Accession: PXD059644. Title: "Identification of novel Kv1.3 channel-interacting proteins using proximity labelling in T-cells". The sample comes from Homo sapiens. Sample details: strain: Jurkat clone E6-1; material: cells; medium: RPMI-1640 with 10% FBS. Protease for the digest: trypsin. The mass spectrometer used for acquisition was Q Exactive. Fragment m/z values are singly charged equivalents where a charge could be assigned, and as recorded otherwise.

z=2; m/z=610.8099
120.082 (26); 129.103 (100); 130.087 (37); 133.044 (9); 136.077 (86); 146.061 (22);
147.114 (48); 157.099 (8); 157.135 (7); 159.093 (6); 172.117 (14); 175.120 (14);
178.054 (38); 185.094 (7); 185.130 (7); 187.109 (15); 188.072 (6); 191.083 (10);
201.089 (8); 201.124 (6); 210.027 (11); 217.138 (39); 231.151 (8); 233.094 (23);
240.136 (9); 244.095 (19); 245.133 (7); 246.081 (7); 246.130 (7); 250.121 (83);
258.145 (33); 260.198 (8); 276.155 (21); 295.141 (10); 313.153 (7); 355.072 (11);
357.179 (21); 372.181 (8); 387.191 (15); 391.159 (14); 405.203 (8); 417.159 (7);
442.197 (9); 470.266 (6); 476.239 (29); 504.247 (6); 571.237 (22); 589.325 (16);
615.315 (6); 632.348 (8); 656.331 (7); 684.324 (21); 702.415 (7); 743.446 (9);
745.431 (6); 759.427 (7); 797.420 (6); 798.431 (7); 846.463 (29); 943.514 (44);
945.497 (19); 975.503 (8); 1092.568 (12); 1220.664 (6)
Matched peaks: y1 = 147.114 | y2 = 260.198 | y6 = 759.427 | y7 = 846.463 | y8 = 943.514 | y1-18 = 129.103 | y1-17 = 130.087 | a2 = 250.121 | internal PSQ-18 = 295.141 | internal PSQ = 313.153 | internal EEL = 372.181 | internal PSQE = 442.197 | internal PSQEE = 571.237 | internal PSQEEL = 684.324 | immonium Y = 136.077
Proposed sequence: NYPSQEELIK, 99%
Share of listed intensity explained: 46%
Bond coverage: 5 of 9